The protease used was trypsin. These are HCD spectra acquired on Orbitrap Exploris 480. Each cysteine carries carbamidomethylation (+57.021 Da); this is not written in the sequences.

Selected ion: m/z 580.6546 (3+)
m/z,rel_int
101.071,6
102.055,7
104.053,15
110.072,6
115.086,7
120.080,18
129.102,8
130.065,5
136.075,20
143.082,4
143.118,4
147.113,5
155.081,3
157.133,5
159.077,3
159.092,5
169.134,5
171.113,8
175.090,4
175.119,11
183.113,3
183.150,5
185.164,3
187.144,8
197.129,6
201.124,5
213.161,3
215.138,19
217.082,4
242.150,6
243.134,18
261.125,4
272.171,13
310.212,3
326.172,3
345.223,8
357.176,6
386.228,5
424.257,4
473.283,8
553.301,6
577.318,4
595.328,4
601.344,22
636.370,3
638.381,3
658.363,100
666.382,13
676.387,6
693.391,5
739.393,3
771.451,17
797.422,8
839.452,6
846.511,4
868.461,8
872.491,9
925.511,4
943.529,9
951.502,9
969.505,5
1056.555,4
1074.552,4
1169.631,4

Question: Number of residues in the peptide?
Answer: 17 residues in total.

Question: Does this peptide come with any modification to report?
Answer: None to report.

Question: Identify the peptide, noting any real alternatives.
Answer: LENPVLMATIGGAQGLR
How sure: 0.99

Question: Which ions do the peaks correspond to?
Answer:
mz,ion
658.363,y7
601.344,y6
215.138,a2
243.134,b2
771.451,y8
104.053,immonium M
666.382,b6
175.119,y1
951.502,b9-H2O
872.491,y9
943.529,y10
345.223,y3
473.283,y4
797.422,b7
868.461,b8
171.113,int IG
102.055,immonium E
357.176,b3
101.071,immonium Q
553.301,b5
197.129,int PV
169.134,int PV-CO
969.505,b9
386.228,y8 2+
925.511,y10-H2O
1056.555,y11-H2O
424.257,int NPVL
143.118,int IG-CO
185.164,int VL-CO
310.212,int PVL
213.161,int VL
Likely co-fragmented peptide: VVDPLAGSYYVESLTK/3 at m/z 580.97, with y1 147.113, y5 577.318, y6 676.387, b8 739.393, y7 839.452